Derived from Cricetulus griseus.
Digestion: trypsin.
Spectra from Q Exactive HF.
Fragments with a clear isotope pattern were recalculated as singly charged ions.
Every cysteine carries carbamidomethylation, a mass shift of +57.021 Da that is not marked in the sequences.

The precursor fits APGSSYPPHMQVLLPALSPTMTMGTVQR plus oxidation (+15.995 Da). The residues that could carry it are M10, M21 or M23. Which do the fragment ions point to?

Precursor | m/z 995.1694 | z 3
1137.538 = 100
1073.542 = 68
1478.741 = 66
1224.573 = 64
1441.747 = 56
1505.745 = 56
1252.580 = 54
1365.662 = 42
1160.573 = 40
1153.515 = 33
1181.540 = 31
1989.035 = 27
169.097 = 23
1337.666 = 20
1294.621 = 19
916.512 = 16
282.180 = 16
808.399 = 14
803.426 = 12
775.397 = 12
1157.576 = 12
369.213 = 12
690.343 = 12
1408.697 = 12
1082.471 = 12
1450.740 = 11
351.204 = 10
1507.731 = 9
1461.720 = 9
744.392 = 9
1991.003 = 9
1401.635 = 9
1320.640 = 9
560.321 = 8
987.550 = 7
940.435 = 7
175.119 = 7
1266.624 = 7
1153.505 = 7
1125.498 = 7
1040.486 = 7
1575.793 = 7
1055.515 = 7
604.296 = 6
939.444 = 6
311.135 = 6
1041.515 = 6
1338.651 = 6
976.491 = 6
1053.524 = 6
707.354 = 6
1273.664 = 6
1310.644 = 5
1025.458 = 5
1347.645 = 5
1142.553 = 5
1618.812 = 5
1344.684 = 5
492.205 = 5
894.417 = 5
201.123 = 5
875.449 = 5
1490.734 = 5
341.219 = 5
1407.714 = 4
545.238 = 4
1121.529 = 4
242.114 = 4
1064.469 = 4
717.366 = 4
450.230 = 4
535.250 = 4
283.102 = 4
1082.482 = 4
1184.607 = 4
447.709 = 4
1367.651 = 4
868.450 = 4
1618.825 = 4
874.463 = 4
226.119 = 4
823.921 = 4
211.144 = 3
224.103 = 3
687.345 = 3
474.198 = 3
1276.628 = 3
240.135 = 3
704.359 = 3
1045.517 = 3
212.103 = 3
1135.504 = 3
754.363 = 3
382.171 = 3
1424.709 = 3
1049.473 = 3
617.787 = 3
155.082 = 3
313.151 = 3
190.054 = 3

APGSSYPPHMQVLLPALSPTMTM[+15.9949]GTVQR, modified at M23. y(6) at 707.354 and y(7) at 808.399: consistent with M23, not with M21. ion(s): y(10) at 1137.538, y(11) at 1224.573 and b(14) at 1478.741 | fits: M23 | does not fit: M10.

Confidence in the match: firm, 99%
Assignments: 155.082: internal-PG; 169.097: b(2); 175.119: y(1); 201.123: internal-LS; 211.144: internal-LP; 224.103: internal-PGS-H2O; 226.119: b(3); 242.114: internal-PGS; 282.180: internal-LPA; 313.151: b(4); 341.219: internal-QVL; 369.213: internal-PALS; 382.171: b(5)-H2O; 447.709: b(9) 2+; 492.205: internal-PGSSY; 545.238: b(6)-H2O; 560.321: y(5); 617.787: b(12)-H2O 2+; 690.343: internal-PPHMQV; 707.354: y(6); 808.399: y(7); 823.921: b(16) 2+; 894.417: b(9); 939.444: y(8); 976.491: y(9)-CH4SO; 1025.458: b(10); 1040.486: y(9); 1073.542: y(10)-CH4SO; 1135.504: b(11)-H2O; 1137.538: y(10); 1153.505: b(11); 1160.573: y(11)-CH4SO; 1224.573: y(11); 1252.580: b(12); 1273.664: y(12)-CH4SO; 1320.640: y(12)-NH3; 1337.666: y(12); 1347.645: b(13)-H2O; 1365.662: b(13); 1408.697: y(13); 1441.747: y(14)-CH4SO; 1461.720: b(14)-NH3; 1478.741: b(14); 1505.745: y(14); 1575.793: b(15); 1618.825: y(15)